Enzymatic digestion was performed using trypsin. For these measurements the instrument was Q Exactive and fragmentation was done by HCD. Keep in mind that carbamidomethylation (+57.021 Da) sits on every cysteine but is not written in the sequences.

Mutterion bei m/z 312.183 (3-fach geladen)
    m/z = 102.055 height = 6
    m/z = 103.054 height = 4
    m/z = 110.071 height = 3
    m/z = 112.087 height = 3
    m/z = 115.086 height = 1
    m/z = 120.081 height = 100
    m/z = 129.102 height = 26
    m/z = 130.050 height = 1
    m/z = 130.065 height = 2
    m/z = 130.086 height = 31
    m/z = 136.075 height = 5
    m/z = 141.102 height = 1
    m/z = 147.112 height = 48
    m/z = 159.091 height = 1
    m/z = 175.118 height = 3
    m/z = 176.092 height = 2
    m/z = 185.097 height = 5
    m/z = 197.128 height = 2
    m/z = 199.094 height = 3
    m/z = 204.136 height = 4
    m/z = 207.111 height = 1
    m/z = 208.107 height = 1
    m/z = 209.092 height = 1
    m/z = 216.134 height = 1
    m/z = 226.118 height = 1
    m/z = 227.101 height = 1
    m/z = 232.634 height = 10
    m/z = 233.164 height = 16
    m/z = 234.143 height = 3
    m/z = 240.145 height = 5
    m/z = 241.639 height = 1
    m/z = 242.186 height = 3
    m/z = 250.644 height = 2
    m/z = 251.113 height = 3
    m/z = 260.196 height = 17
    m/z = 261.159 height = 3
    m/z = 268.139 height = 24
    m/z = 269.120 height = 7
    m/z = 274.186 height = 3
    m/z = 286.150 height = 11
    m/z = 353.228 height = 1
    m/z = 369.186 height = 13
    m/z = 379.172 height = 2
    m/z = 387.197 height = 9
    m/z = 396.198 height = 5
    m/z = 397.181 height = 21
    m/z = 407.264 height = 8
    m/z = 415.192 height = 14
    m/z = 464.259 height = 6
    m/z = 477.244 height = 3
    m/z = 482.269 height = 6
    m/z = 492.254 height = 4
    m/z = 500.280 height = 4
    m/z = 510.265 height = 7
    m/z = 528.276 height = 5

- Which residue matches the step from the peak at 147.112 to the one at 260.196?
  The observed gap, 113.084, agrees with the residue mass of leucine or isoleucine (L/I), 113.084.

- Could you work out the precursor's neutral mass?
  Taking the proton mass 1.00728 off the m/z and then multiplying by 3 gives 933.527 Da.

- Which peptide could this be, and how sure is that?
  - ERELFIK	98%

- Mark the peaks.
  102.055: a1
112.087: immonium R-NH3
120.081: immonium F
129.102: y1-H2O
130.086: y1-NH3
147.112: y1
199.094: b3-H2O++
204.136: y3++
233.164: internal-LF-CO
242.186: y2-H2O
260.196: y2
261.159: internal-LF
268.139: b2-H2O
269.120: b2-NH3
286.150: b2
387.197: a3
397.181: b3-H2O
407.264: y3
415.192: b3
500.280: a4
510.265: b4-H2O
528.276: b4

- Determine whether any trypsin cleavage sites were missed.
  1 skipped, after R2.